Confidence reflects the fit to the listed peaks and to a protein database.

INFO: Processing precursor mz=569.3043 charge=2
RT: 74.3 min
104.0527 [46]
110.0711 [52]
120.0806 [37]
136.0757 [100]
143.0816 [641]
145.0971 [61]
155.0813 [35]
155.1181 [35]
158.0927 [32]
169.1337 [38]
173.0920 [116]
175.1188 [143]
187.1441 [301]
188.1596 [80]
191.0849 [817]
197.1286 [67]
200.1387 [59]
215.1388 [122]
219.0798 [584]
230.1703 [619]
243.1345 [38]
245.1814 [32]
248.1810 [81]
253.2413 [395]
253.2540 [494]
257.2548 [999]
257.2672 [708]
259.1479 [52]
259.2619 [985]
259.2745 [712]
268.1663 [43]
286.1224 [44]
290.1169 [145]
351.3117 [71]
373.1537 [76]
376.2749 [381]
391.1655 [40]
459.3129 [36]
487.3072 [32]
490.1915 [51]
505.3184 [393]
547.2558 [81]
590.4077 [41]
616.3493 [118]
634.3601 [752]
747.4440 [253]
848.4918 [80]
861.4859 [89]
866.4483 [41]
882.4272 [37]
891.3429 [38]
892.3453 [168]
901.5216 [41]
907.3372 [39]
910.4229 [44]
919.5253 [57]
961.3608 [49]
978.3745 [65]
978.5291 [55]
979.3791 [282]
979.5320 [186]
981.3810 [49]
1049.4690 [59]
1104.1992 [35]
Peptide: SMATLEEK[TMT6plex], 99%
Modified residues: a TMT 6/10/11-plex tag on K8; Calculated monoisotopic mass: 1136.5950 Da; Cleavages seen: 6 of 7; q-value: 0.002; Measured neutral mass: 1136.594 Da
Marked peaks: a2 = 191.0849, y3 = 634.3601, intact tag = 230.1703, b2 = 219.0798, y2 = 505.3184, y1 = 376.2749, y4 = 747.4440, b3 = 290.1169, y3-H2O = 616.3493, y5 = 848.4918, b4-H2O = 373.1537, y6 = 919.5253, immonium M = 104.0527, y6-H2O = 901.5216, b4 = 391.1655, y2-H2O = 487.3072

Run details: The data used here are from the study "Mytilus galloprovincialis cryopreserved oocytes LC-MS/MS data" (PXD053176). The specimen is from Mytilus galloprovincialis. The sample: material: oocytes; multiplexed conditions: seawater control, DMSO 1.5 M, ethylene glycol 1.5 M, each cryoprotectant with flash freezing or monitored slow freezing; fraction: 1. The protease used was trypsin. The data come from LTQ Orbitrap Elite.